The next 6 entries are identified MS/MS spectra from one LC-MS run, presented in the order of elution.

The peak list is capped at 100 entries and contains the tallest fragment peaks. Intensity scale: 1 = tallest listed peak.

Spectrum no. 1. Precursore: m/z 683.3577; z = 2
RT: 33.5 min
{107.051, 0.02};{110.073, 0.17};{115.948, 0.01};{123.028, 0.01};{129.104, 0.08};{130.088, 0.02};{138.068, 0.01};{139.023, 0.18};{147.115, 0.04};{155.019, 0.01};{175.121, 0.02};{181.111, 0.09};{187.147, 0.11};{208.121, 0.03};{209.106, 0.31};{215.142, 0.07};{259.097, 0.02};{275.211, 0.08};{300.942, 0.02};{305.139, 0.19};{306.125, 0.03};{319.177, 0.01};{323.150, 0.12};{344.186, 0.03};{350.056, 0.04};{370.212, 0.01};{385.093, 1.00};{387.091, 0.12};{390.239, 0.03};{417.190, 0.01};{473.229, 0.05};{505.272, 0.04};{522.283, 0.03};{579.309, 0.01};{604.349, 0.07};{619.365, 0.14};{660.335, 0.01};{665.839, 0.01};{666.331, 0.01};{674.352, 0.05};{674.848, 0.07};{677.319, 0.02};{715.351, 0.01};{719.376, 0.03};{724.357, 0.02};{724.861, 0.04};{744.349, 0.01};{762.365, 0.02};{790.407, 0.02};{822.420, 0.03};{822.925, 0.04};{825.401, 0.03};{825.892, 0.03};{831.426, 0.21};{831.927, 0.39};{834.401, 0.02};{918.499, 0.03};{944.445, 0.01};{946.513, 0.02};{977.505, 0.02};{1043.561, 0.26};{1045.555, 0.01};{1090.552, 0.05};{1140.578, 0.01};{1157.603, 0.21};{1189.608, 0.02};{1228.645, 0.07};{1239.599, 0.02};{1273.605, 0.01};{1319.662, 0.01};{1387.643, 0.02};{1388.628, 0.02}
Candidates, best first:
1. HANPNLDVSVGSR: 0.99
Marked peaks: 110.073 = imm(H), 175.121 = y1, 181.111 = a2, 209.106 = b2, 305.139 = b3-H2O, 306.125 = b3-NH3, 319.177 = y3, 323.150 = b3, 522.283 = y10^2, 579.309 = y11^2, 604.349 = y6, 674.352 = p-H2O^2, 674.848 = p-NH3^2, 719.376 = y7, 744.349 = b7-H2O, 762.365 = b7, 946.513 = y9, 1043.561 = y10, 1140.578 = y11-NH3, 1157.603 = y11, 1228.645 = y12

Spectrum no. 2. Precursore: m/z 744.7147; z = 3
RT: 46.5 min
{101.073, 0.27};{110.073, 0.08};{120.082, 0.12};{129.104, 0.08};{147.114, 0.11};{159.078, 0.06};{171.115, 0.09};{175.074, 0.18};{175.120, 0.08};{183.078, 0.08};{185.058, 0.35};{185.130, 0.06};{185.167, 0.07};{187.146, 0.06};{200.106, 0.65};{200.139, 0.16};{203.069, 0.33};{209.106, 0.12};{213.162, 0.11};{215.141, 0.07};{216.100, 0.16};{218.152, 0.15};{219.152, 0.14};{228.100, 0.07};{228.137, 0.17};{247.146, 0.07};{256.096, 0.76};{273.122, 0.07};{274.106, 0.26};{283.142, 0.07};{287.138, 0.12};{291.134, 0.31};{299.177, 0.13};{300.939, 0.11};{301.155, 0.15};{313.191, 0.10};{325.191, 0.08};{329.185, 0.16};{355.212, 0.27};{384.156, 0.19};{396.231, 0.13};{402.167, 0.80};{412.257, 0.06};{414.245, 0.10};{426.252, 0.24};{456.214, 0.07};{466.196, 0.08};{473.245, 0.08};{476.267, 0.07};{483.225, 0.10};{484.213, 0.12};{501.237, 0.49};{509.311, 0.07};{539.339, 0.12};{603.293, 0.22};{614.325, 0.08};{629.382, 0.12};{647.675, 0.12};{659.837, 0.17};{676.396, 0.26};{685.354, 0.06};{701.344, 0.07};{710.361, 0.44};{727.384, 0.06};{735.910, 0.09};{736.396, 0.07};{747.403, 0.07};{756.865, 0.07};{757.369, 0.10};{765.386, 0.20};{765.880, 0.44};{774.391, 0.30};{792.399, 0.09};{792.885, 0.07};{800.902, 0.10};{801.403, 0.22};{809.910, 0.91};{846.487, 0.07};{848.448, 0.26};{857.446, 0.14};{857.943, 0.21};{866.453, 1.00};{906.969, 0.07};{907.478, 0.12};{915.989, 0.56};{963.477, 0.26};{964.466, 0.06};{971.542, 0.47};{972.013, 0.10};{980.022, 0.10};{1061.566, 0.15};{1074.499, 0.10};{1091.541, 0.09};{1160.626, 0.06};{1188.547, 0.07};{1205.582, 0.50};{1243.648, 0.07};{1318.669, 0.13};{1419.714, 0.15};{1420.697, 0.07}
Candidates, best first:
1. DSAQVLAQTINQDGDHLAHAK: 0.99
Marked peaks: 101.073 = imm(Q), 110.073 = imm(H), 129.104 = y1-H2O, 147.114 = y1, 159.078 = SA internal, 175.074 = a2, 185.058 = b2-H2O, 185.130 = LA internal, 185.167 = VL-CO internal, 187.146 = TI-CO internal, 200.106 = AQ internal, 203.069 = b2, 209.106 = AH internal, 213.162 = VL internal, 215.141 = TI internal, 218.152 = y2, 228.137 = QV internal, 256.096 = b3-H2O, 274.106 = b3, 283.142 = AQT-H2O internal, 287.138 = SAQ internal, 299.177 = AQV internal, 301.155 = AQT internal, 313.191 = LAQ internal, 329.185 = TIN internal, 355.212 = y3, 384.156 = b4-H2O, 402.167 = b4, 412.257 = AQVL internal, 426.252 = y4, 473.245 = a5, 483.225 = b5-H2O, 484.213 = b5-NH3, 501.237 = b5, 539.339 = y5, 603.293 = y11^2, 614.325 = b6, 659.837 = y12^2, 676.396 = y6, 685.354 = b7, 710.361 = y13^2, 765.386 = y14-H2O^2, 765.880 = y14-NH3^2, 774.391 = y14^2, 800.902 = y15-H2O^2, 801.403 = y15-NH3^2, 809.910 = y15^2, 848.448 = y8, 857.446 = y16-H2O^2, 857.943 = y16-NH3^2, 866.453 = y16^2, 907.478 = y17-NH3^2, 915.989 = y17^2, 963.477 = y9, 980.022 = y18^2, 1091.541 = y10, 1188.547 = y11-NH3, 1205.582 = y11, 1318.669 = y12, 1419.714 = y13

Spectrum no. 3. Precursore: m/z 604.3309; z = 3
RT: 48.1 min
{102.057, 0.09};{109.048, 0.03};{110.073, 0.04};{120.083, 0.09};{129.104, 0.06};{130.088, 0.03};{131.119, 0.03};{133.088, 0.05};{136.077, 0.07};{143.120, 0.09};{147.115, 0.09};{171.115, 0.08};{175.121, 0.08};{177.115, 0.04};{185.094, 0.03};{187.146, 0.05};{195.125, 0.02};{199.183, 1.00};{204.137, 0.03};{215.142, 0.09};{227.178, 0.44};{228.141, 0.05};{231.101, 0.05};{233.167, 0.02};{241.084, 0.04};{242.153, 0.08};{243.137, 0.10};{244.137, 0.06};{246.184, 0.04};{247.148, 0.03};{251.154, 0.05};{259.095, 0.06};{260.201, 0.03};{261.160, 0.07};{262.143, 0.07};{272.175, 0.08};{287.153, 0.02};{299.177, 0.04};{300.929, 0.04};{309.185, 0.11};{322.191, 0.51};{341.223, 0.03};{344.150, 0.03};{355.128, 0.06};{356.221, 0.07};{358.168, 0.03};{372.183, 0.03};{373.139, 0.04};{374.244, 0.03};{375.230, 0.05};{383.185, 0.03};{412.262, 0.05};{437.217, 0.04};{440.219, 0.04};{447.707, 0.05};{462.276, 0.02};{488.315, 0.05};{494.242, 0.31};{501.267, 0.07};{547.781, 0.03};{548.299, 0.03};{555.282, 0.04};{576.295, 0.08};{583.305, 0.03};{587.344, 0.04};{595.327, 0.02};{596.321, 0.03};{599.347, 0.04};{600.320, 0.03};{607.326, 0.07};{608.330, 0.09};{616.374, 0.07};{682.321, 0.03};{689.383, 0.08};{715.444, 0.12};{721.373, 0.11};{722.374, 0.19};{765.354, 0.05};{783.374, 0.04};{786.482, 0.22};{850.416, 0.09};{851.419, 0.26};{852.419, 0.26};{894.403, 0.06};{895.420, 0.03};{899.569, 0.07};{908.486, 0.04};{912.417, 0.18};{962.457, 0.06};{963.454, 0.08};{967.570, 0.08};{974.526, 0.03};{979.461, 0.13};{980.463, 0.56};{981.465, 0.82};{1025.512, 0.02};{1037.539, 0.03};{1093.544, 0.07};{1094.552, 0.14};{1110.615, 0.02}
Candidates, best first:
1. LHSQTDTEIAVQLIDK: 0.90
Marked peaks: 102.057 = imm(E), 110.073 = imm(H), 129.104 = y1-H2O, 130.088 = y1-NH3, 147.115 = y1, 251.154 = b2, 262.143 = y2, 375.230 = y3, 383.185 = b7-H2O^2, 447.707 = b8-H2O^2, 488.315 = y4, 599.347 = y5-NH3, 616.374 = y5, 682.321 = b6, 715.444 = y6, 783.374 = b7, 786.482 = y7, 894.403 = b8-H2O, 899.569 = y8, 912.417 = b8, 1025.512 = b9
Probable second peptide in the scan: LLEENIGDFR (2+), giving 175.121 = y1, 227.178 = b2, 322.191 = y2, 356.221 = b3, 437.217 = y3, 494.242 = y4, 607.326 = y5, 721.373 = y6, 850.416 = y7, 979.461 = y8

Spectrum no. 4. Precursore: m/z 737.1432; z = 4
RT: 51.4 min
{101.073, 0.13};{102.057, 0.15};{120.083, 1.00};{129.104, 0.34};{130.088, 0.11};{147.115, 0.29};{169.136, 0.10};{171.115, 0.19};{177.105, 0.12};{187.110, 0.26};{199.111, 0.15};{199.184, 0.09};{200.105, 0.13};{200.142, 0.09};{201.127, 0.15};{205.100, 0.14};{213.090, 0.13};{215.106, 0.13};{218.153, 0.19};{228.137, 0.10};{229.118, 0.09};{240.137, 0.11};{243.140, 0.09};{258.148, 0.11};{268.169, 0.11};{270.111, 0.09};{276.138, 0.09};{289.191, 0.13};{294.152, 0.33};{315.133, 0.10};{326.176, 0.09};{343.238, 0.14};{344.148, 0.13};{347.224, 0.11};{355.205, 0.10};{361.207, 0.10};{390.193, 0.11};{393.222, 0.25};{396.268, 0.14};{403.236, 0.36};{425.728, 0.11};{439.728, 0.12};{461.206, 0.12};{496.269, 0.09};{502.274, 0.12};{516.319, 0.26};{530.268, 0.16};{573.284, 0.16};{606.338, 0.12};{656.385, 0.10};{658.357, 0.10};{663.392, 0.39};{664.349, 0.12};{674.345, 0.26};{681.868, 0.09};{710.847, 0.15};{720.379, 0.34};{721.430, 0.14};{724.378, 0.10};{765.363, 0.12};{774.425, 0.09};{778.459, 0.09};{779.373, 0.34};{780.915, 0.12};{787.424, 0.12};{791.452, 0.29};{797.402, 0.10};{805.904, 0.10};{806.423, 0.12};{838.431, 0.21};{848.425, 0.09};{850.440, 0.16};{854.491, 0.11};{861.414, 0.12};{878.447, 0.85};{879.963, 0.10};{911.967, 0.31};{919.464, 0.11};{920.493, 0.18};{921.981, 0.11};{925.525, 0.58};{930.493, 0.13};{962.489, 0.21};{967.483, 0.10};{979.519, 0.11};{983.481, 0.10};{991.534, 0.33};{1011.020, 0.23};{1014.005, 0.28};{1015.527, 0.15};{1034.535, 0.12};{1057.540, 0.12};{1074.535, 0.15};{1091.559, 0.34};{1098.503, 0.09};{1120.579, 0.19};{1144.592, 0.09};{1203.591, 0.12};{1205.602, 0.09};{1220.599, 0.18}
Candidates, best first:
1. FGPDLKPVAPTFDINKEENINNVVM[+15.9949]K: 0.99
Marked peaks: 102.057 = imm(E), 120.083 = imm(F), 129.104 = y1-H2O, 130.088 = y1-NH3, 147.115 = y1, 177.105 = a2, 205.100 = b2, 268.169 = PVA internal, 270.111 = GPD internal, 294.152 = y2, 326.176 = PDL internal, 393.222 = y3, 396.268 = KPVA internal, 461.206 = PTFD internal, 502.274 = a5, 530.268 = b5, 606.338 = y5, 656.385 = y6-CH4SO, 658.357 = b6, 674.345 = y17^3, 720.379 = y6, 724.378 = y12^2, 780.915 = y13^2, 838.431 = y14^2, 854.491 = b8, 879.963 = y15-CH4SO^2, 911.967 = y15^2, 925.525 = b9, 930.493 = y8-NH3, 962.489 = y16^2, 1011.020 = y17^2, 1144.592 = y20^2, 1205.602 = y10
Probable second peptide in the scan: LGEHNIDVLEGNEQFINAAK (3+), giving 171.115 = b2, 218.153 = y2, 289.191 = y3, 403.236 = y4, 516.319 = y5, 663.392 = y6, 664.349 = b6, 779.373 = b7, 791.452 = y7, 878.447 = b8, 920.493 = y8, 991.534 = b9, 1034.535 = y9, 1091.559 = y10, 1120.579 = b10, 1220.599 = y11

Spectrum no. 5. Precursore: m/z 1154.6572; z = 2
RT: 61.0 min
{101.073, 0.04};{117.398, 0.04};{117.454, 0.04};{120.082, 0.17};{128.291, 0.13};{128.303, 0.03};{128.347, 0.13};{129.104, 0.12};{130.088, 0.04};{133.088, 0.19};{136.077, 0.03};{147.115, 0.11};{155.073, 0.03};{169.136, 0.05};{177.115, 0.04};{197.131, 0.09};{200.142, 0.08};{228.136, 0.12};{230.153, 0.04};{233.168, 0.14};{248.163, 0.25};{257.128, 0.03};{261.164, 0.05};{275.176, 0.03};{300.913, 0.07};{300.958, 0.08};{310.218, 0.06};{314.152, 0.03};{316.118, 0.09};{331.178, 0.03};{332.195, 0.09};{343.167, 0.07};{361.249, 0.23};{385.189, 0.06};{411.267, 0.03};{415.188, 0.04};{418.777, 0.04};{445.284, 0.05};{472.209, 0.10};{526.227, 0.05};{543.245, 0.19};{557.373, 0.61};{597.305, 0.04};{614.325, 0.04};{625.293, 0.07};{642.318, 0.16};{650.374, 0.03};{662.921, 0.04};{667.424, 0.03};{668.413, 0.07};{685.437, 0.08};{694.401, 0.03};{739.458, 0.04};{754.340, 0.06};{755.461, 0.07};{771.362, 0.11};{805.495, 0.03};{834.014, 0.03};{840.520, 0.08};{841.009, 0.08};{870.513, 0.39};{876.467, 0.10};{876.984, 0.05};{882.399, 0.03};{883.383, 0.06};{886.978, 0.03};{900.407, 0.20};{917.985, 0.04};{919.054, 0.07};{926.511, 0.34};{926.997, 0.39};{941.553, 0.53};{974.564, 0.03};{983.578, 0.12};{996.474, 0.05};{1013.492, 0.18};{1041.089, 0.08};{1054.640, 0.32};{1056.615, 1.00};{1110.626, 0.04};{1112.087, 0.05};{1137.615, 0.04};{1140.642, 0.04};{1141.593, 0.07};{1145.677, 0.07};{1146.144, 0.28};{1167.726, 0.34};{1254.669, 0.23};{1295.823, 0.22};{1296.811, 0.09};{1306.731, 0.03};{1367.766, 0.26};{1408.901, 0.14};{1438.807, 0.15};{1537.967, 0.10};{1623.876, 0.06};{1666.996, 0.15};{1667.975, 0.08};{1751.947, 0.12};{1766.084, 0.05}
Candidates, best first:
1. NLDEAVEELKLIAGQQPVITK: 0.99
Marked peaks: 101.073 = imm(Q), 129.104 = y1-H2O, 130.088 = y1-NH3, 147.115 = y1, 169.136 = PV-CO internal, 197.131 = PV internal, 200.142 = a2, 228.136 = b2, 230.153 = y2-H2O, 248.163 = y2, 257.128 = QQ internal, 310.218 = PVI internal, 314.152 = GQQ internal, 316.118 = DEA internal, 343.167 = b3, 361.249 = y3, 385.189 = AGQQ internal, 411.267 = PVIT internal, 415.188 = DEAV internal, 472.209 = b4, 526.227 = b5-NH3, 543.245 = b5, 557.373 = y5, 614.325 = a6, 625.293 = b6-NH3, 642.318 = b6, 667.424 = y6-H2O, 668.413 = y6-NH3, 685.437 = y6, 754.340 = b7-NH3, 771.362 = b7, 870.513 = y8, 876.467 = b16^2, 882.399 = b8-H2O, 883.383 = b8-NH3, 900.407 = b8, 919.054 = y17^2, 941.553 = y9, 974.564 = y18-H2O^2, 983.578 = y18^2, 996.474 = b9-NH3, 1013.492 = b9, 1041.089 = y19^2, 1054.640 = y10, 1141.593 = b10, 1146.144 = p-NH3^2, 1167.726 = y11, 1254.669 = b11, 1295.823 = y12, 1367.766 = b12, 1408.901 = y13, 1438.807 = b13, 1537.967 = y14, 1623.876 = b15, 1666.996 = y15, 1751.947 = b16

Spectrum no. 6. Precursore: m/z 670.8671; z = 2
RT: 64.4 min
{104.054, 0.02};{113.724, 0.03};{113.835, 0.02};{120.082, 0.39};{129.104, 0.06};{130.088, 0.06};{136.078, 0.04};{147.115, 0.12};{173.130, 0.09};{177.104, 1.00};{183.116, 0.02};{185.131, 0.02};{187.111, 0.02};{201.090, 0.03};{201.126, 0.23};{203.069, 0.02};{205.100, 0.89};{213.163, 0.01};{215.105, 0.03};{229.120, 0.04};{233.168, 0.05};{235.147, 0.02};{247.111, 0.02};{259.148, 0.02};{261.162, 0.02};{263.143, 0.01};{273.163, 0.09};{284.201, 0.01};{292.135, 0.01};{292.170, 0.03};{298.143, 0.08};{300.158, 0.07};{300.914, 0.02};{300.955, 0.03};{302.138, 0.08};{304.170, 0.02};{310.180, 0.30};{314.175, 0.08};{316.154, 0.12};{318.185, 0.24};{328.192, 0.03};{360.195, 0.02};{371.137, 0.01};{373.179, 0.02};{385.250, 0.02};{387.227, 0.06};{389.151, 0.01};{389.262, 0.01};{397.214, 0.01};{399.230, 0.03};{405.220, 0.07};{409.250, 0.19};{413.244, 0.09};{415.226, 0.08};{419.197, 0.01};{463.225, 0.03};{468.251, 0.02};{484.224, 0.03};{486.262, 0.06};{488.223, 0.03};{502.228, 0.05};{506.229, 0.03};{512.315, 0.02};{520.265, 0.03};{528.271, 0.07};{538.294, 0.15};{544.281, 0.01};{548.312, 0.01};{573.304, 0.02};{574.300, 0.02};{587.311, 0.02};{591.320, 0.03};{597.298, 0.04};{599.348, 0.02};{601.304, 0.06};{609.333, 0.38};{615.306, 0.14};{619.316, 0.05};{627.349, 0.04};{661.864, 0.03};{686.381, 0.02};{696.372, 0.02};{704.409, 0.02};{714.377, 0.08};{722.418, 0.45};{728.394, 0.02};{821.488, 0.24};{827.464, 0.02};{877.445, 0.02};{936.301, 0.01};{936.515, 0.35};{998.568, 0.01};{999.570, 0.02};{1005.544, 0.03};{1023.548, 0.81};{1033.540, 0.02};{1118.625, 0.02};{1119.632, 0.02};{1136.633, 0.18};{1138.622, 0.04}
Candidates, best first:
1. GFLSDVIAEVYK: 0.99
Marked peaks: 120.082 = imm(F), 129.104 = y1-H2O, 130.088 = y1-NH3, 136.078 = imm(Y), 147.115 = y1, 173.130 = LS-CO internal, 177.104 = a2, 183.116 = LS-H2O internal, 185.131 = IA internal, 187.111 = DV-CO internal, 201.090 = AE internal, 201.126 = LS internal, 203.069 = SD internal, 205.100 = b2, 213.163 = VI internal, 215.105 = DV internal, 229.120 = EV internal, 233.168 = FL-CO internal, 235.147 = VY-CO internal, 261.162 = FL internal, 263.143 = VY internal, 284.201 = VIA internal, 292.170 = y2-H2O, 298.143 = LSD-H2O internal, 300.158 = AEV internal, 302.138 = SDV internal, 310.180 = y2, 314.175 = IAE internal, 316.154 = LSD internal, 318.185 = b3, 328.192 = DVI internal, 399.230 = DVIA internal, 405.220 = b4, 409.250 = y3, 413.244 = VIAE internal, 415.226 = LSDV internal, 463.225 = FLSD internal, 538.294 = y4, 591.320 = y5-H2O, 601.304 = b6-H2O, 609.333 = y5, 619.316 = b6, 661.864 = p-H2O^2, 704.409 = y6-H2O, 722.418 = y6, 821.488 = y7, 936.515 = y8, 1005.544 = y9-H2O, 1023.548 = y9, 1118.625 = y10-H2O, 1119.632 = y10-H2O 13C, 1136.633 = y10

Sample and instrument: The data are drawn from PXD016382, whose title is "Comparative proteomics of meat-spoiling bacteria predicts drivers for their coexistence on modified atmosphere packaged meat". Five meat-spoiling bacteria (Brochothrix thermosphacta and four lactic acid bacteria of the genera Carnobacterium and Leuconostoc) were grown in a meat simulation medium under constant aeration with air, 100% N2, 30% CO2/70% O2 or 30% CO2/70% N2. The study asks how oxygen and carbon dioxide reshape each species' proteome, using label-free quantitative proteomics of exponential-phase cells from triplicate cultures. Sample conditions: material: bacterial cells; medium: meat simulation medium; time: exponential growth phase. Enzymatic digestion was performed using trypsin. Setup: Q Exactive HF-X, HCD.